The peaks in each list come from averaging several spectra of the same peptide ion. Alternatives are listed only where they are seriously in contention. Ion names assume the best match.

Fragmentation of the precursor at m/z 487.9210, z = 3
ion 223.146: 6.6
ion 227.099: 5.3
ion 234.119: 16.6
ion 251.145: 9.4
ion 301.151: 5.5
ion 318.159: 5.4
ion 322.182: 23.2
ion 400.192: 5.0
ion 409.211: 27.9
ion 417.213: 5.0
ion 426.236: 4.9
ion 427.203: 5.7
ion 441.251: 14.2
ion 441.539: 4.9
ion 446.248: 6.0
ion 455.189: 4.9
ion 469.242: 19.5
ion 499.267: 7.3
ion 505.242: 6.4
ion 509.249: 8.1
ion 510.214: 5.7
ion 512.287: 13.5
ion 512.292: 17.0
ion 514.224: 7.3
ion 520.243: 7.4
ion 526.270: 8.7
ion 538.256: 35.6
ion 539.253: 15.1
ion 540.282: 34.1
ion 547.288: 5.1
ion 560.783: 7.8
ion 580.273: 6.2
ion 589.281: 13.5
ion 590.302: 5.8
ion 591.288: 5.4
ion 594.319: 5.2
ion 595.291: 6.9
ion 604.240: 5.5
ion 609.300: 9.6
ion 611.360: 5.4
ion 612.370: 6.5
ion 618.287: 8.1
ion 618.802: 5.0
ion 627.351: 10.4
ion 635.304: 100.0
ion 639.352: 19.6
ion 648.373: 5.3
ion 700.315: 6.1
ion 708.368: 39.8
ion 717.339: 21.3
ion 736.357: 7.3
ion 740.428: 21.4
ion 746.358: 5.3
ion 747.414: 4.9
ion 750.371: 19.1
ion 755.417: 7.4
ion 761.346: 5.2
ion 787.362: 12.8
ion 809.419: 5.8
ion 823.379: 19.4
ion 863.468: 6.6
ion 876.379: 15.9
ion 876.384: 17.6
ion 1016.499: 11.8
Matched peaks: 409.211 is y(3) | 538.256 is y(4) | 635.304 is y(5) | 318.159 is y(5)^2+ | 736.357 is y(6) | 823.379 is y(7) | 251.145 is b(2) | 322.182 is b(3) | 469.242 is b(4) | 540.282 is b(5) | 639.352 is b(6) | 520.243 is y(4)-H2O | 618.287 is y(5)-NH3 | 708.368 is b(7)-H2O | 809.419 is b(8)-H2O | 223.146 is a(2) | 441.251 is a(4) | 512.287 is a(5) | 611.360 is a(6) | 227.099 is internal PE | 427.203 is internal HAFA | 539.253 is y(4) isotope
Ranking:
- LHAFAVSTPEYAR, almost certain, 99%
Formula: C67H100N18O19
Bonds covered: 9 of 12
Order taken from the database: L1-H2, Y11-R13

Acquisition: This one is from Zea mays. Spectra were acquired by CID fragmentation.